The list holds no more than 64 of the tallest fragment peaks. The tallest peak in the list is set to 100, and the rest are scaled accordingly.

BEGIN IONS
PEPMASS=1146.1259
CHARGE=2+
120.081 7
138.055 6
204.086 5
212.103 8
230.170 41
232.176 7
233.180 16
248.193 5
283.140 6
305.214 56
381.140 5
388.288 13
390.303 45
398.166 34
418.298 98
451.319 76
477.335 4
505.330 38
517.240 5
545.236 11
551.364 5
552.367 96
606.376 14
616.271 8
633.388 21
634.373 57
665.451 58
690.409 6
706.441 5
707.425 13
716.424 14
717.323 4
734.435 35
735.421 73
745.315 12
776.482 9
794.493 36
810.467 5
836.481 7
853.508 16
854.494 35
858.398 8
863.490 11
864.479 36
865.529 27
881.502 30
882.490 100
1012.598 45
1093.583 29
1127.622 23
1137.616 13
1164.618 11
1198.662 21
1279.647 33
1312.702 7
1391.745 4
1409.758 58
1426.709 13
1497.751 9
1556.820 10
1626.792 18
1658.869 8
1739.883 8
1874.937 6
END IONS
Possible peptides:
* [+304.2071]-LSQ[+0.9840]TFPNADFAEITK[+304.2071] (80%)
Fragment matches: b5 = 882.490 | b1 = 418.298 | y2 = 552.367 | y1 = 451.319 | b4 = 735.421 | y10 = 1409.758 | y3 = 665.451 | b3 = 634.373 | tag ion = 305.214 | y6 = 1012.598 | a1 = 390.303 | b2 = 505.330 | y4 = 794.493 | b5-H2O = 864.479 | a5 = 854.494 | PNAD internal = 398.166 | b9 = 1279.647 | b7 = 1093.583 | y5 = 865.529 | y7 = 1127.622 | y8 = 1198.662 | b12 = 1626.792 | a3 = 606.376 | a4 = 707.425 | p-NH3^2 = 1137.616 | b10 = 1426.709 | b8 = 1164.618 | PNADF internal = 545.236 | y11 = 1556.820 | b11 = 1497.751 | y4-H2O = 776.482 | b13 = 1739.883 | PNADFA internal = 616.271 | PN internal = 212.103 | y9 = 1312.702 | immonium F = 120.081 | PNA internal = 283.140 | y10-H2O = 1391.745 | a2 = 477.335

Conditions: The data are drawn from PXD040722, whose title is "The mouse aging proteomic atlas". The sample was sourced from Mus musculus. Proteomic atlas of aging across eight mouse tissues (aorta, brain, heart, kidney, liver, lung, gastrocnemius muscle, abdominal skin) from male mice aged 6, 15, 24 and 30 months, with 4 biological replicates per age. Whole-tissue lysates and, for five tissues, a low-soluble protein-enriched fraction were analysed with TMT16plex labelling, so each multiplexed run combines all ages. Experimental condition: strain: C57BL/6J; genotype: wild type; mixed in run: ages 6, 15, 24 and 30 months. Enzymatic digestion was performed using trypsin. Data acquired on Orbitrap Fusion Lumos.